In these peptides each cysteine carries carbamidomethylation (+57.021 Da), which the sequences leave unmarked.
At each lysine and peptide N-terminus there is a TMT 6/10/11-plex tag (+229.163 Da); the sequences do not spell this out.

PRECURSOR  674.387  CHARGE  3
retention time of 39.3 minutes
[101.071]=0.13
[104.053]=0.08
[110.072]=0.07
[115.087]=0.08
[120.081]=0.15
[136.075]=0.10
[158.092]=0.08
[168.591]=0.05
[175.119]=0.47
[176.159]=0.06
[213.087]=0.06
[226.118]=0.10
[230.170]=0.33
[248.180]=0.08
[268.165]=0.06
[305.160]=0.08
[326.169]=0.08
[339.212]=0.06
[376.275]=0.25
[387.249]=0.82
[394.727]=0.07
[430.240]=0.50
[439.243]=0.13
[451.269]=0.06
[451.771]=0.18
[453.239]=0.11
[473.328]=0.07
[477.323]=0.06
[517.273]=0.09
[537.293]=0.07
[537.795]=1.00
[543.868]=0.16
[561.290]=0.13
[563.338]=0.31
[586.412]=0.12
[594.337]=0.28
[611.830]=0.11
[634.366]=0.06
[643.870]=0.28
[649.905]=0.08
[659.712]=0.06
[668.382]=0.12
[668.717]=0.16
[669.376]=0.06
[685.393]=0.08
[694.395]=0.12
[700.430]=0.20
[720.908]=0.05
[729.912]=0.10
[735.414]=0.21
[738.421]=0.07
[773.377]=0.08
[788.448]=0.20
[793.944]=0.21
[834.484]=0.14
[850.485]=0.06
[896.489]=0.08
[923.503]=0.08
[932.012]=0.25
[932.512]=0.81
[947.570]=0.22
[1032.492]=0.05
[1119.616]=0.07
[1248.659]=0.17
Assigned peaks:
- y1, 175.119
- y5, 634.366
- y6, 735.414
- y7, 834.484
- y8, 947.570
- y10, 1119.616
- y11, 1248.659
- b3 2+, 387.249
- b4 2+, 451.771
- b6 2+, 537.795
- b7 2+, 594.337
- b8 2+, 643.870
- b9 2+, 694.395
- b10 2+, 729.912
- b11 2+, 793.944
- b12 2+, 850.485
- y1-NH3, 158.092
- y2-NH3, 305.160
- b9-H2O 2+, 685.393
- b10-H2O 2+, 720.908
- p-H2O 3+, 668.382
- p-NH3 3+, 668.717
- Imm-Q, 101.071
- Imm-F, 120.081
- intact tag, 230.170
Top hit: AKDEGDIVTAQLFR - firm
Molecular formula: C84[13C]8H151N21[15N]2O27 | Calculated mass: 2020.1359 Da | Order taken from the database: A1-D3, G5-D6

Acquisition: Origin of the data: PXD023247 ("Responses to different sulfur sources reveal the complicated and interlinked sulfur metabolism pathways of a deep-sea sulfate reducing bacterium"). The sample comes from Oceanidesulfovibrio marinus. A sulfate-reducing bacterium isolated from deep-sea cold seep sediment was grown in sulfate-reducing medium with different added sulfur sources (sulfate, thiosulfate, sulfite, sulfide) or incubated in situ at a cold seep versus the laboratory, and its proteome was compared by TMT-labelled quantitative proteomics. The runs are high-pH reverse-phase fractions of a pooled TMT-labelled peptide mixture. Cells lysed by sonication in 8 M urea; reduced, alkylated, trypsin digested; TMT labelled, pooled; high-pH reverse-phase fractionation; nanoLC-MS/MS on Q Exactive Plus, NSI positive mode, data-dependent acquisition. The sample: run type: fraction series; strain: CS1; material: cells. Digestion of the proteins employed trypsin. Acquired on Q Exactive Plus with HCD.